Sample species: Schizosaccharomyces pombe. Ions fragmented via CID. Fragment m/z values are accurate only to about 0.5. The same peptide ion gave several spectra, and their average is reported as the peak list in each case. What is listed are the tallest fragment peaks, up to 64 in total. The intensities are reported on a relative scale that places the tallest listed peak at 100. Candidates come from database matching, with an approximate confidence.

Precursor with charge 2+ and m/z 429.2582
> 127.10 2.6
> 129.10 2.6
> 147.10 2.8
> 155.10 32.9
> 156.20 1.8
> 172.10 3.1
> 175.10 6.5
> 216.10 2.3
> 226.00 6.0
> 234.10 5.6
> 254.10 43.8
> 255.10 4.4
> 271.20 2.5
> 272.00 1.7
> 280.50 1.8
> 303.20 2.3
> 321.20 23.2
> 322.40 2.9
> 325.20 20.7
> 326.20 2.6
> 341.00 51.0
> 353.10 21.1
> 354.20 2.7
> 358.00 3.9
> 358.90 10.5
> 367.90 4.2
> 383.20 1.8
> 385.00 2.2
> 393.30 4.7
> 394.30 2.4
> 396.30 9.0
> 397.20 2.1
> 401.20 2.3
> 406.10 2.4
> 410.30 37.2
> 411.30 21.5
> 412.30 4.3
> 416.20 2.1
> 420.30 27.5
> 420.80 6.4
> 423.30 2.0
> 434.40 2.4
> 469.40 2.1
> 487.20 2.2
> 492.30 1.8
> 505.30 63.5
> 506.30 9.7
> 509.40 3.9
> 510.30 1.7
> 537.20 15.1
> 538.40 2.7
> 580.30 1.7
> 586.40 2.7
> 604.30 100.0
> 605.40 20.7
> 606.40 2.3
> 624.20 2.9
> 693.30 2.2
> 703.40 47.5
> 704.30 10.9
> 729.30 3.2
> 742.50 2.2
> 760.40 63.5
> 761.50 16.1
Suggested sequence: PGVVALSSK, probability 99%
Monoisotopic mass: 856.5018 Da
Intensity explained: 71%
Backbone bonds with an ion: 7 of 8
Order not fixed by the main ion series: A5-L6
Peak identities:
> 127.10 2.6 = a2
> 129.10 2.6 = y1-H2O
> 147.10 2.8 = y1
> 155.10 32.9 = b2
> 156.20 1.8 = unknown
> 172.10 3.1 = unknown
> 175.10 6.5 = unknown
> 216.10 2.3 = y2-H2O
> 226.00 6.0 = unknown
> 234.10 5.6 = y2
> 254.10 43.8 = b3
> 255.10 4.4 = unknown
> 271.20 2.5 = unknown
> 272.00 1.7 = unknown
> 280.50 1.8 = unknown
> 303.20 2.3 = unknown
> 321.20 23.2 = y3
> 322.40 2.9 = unknown
> 325.20 20.7 = a4
> 326.20 2.6 = unknown
> 341.00 51.0 = unknown
> 353.10 21.1 = b4
> 354.20 2.7 = b4+i
> 358.00 3.9 = unknown
> 358.90 10.5 = unknown
> 367.90 4.2 = unknown
> 383.20 1.8 = unknown
> 385.00 2.2 = unknown
> 393.30 4.7 = unknown
> 394.30 2.4 = unknown
> 396.30 9.0 = unknown
> 397.20 2.1 = unknown
> 401.20 2.3 = unknown
> 406.10 2.4 = unknown
> 410.30 37.2 = unknown
> 411.30 21.5 = unknown
> 412.30 4.3 = unknown
> 416.20 2.1 = y4-H2O
> 420.30 27.5 = parent-H2O(2+)
> 420.80 6.4 = unknown
> 423.30 2.0 = unknown
> 434.40 2.4 = unknown
> 469.40 2.1 = unknown
> 487.20 2.2 = y5-H2O
> 492.30 1.8 = unknown
> 505.30 63.5 = y5
> 506.30 9.7 = y5+i
> 509.40 3.9 = unknown
> 510.30 1.7 = unknown
> 537.20 15.1 = b6
> 538.40 2.7 = unknown
> 580.30 1.7 = unknown
> 586.40 2.7 = y6-H2O
> 604.30 100.0 = y6
> 605.40 20.7 = y6+i
> 606.40 2.3 = unknown
> 624.20 2.9 = unknown
> 693.30 2.2 = b8-H2O
> 703.40 47.5 = y7
> 704.30 10.9 = y7+i
> 729.30 3.2 = unknown
> 742.50 2.2 = y8-H2O
> 760.40 63.5 = y8
> 761.50 16.1 = y8+i